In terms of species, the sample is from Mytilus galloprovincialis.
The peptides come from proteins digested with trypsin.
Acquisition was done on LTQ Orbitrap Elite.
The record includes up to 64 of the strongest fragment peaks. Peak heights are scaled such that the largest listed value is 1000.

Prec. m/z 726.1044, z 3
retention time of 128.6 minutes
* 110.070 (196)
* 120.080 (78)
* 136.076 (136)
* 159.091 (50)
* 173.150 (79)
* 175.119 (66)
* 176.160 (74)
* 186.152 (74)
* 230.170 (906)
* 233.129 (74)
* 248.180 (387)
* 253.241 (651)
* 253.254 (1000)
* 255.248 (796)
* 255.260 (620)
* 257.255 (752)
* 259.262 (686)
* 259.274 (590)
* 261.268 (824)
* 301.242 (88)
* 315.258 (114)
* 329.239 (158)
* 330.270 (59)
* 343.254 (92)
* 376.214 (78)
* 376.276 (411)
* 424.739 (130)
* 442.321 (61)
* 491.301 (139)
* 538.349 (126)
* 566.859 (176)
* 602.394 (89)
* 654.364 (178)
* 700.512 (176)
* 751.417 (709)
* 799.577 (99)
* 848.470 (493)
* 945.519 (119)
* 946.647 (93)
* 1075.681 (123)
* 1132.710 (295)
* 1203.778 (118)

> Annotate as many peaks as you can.
m/z 376.28: y1 +K(+229.16)
m/z 491.30: y2 +D
m/z 654.36: y3 +Y
m/z 751.42: y4 +P
m/z 376.21: y4++
m/z 848.47: y5 +P
m/z 424.74: y5++
m/z 945.52: y6 +P
m/z 343.25: b1 +(+229.16)-L
m/z 700.51: b2 +K(+229.16)
m/z 799.58: b3 +V
m/z 946.65: b4 +F
m/z 1075.68: b5 +E
m/z 538.35: b5++
m/z 1132.71: b6 +G
m/z 566.86: b6++
m/z 315.26: a1
m/z 120.08: immonium F
m/z 136.08: immonium Y
m/z 230.17: whole tag

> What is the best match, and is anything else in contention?
1. (+229.16)-LK(+229.16)VFEGVPPPYDK(+229.16) (0.99)